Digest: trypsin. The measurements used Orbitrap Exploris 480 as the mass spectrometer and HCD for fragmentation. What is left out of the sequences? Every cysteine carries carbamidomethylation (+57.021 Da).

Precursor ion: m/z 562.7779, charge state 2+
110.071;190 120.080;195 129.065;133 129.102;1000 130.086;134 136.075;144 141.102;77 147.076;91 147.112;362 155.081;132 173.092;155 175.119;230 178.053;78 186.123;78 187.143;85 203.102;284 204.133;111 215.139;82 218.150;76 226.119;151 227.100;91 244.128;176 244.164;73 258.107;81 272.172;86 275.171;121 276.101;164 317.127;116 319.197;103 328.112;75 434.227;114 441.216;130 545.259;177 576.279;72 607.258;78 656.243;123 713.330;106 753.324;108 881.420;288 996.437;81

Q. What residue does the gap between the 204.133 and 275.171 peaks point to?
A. Observed 71.038, residue mass 71.037, matched to alanine (A).

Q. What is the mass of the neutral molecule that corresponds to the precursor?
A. A neutral mass of 1123.541 Da follows from (m/z − 1.00728) × 2.

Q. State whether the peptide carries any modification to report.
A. Modifications to report: none.

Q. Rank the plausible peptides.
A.
#1 KDPAHWDAGK	very high

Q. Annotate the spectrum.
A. immonium H = 110.071 | y1-H2O = 129.102 | y1-NH3 = 130.086 | y1 = 147.112 | y2-H2O = 186.123 | y2 = 204.133 | b2-H2O = 226.119 | b2-NH3 = 227.100 | b2 = 244.128 | y3 = 275.171 | y8(2+) = 441.216 | y5 = 576.279 | internal PAHWD = 607.258 | y6 = 713.330 | y8 = 881.420 | y9 = 996.437

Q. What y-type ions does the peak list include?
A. y1, y2, y3, y5, y6, y8 and y9.

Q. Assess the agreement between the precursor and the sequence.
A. Taking 562.7778 as the calculated m/z, the error equals +0.2 ppm.